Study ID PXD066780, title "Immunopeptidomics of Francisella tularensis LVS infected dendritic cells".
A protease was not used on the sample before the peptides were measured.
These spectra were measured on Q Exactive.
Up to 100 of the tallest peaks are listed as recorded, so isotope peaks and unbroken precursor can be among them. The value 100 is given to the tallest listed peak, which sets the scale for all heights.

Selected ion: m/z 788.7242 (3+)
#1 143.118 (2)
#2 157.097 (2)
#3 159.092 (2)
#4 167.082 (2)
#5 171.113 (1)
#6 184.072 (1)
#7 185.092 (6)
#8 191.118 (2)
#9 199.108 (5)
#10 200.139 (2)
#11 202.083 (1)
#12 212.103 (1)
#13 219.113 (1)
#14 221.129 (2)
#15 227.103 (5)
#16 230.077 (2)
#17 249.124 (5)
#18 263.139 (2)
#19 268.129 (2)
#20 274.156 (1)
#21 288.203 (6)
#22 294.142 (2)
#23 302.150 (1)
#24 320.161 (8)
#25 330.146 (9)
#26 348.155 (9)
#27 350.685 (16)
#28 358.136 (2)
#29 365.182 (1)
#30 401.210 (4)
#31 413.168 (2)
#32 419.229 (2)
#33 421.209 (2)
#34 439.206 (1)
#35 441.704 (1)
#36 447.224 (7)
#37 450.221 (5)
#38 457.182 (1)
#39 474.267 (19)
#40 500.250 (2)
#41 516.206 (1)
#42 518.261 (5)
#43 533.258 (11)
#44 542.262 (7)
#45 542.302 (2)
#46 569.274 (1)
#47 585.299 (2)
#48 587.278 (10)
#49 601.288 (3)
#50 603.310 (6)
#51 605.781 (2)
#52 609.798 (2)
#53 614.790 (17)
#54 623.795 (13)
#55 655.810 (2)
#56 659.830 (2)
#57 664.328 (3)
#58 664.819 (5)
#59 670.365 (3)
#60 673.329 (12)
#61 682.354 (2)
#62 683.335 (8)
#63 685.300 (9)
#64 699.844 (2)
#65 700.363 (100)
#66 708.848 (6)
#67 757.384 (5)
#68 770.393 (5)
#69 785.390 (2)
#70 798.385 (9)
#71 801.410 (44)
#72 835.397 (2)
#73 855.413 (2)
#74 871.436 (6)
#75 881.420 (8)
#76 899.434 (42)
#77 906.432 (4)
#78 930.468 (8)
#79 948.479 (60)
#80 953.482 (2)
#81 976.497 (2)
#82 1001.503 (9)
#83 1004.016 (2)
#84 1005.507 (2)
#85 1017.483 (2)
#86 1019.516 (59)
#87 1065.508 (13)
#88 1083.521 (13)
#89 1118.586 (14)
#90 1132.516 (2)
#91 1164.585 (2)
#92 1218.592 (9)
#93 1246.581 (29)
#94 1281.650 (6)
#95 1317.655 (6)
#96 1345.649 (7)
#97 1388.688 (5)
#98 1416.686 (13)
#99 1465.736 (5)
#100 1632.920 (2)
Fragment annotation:
700.363  y6
948.479  y8
1019.516  y9
801.410  y7
899.434  b8
1246.581  b11
474.267  y4
614.790  b11-H2O++
350.685  y6++
1118.586  y10
1065.508  b10-H2O
623.795  b11++
1416.686  b13
1083.521  b10
673.329  b12++
533.258  b10-H2O++
685.300  b6
348.155  PSY internal
798.385  b7
330.146  PSY-H2O internal
1218.592  a11
1001.503  y9-H2O
930.468  y8-H2O
683.335  y6-NH3
320.161  AFT internal
1345.649  b12
542.262  b10++
447.224  PSYV internal
708.848  b13++
871.436  a8
185.092  PS internal
1317.655  a12
1281.650  y11
288.203  y2
603.310  y5
1465.736  y13
227.103  PE internal
664.819  b12-NH3++
1388.688  a13
199.108  TP internal
450.221  b8++
770.393  a7
249.124  FT internal
518.261  PSYVA internal
401.210  y7++
664.328  b12-H2O++
167.082  PS-H2O internal
682.354  y6-H2O
230.077  b2
143.118  VA-CO internal
157.097  PS-CO internal
699.844  b13-H2O++
1004.016  y18++
263.139  YV internal
191.118  AF-CO internal
419.229  VAFT internal
413.168  PEGE internal
221.129  FT-CO internal
585.299  y5-H2O
421.209  SYVA internal
358.136  b3
441.704  b8-NH3++
202.083  a2
302.150  AFT-H2O internal
219.113  AF internal
171.113  VA internal
Peptide call: NDQGNRITPSYVAFTPEGERL
Conf.: high
Other contenders: none in contention
Molecular formula: C102H158N30O35
Monoisotopic mass: 2363.1506 Da
Matched intensity: 90%
Bond coverage: 14 of 20
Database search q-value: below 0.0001
Protein match: Endoplasmic reticulum chaperone BiP (Hspa5, P20029)
Position in protein: 56-76
Organism: Mus musculus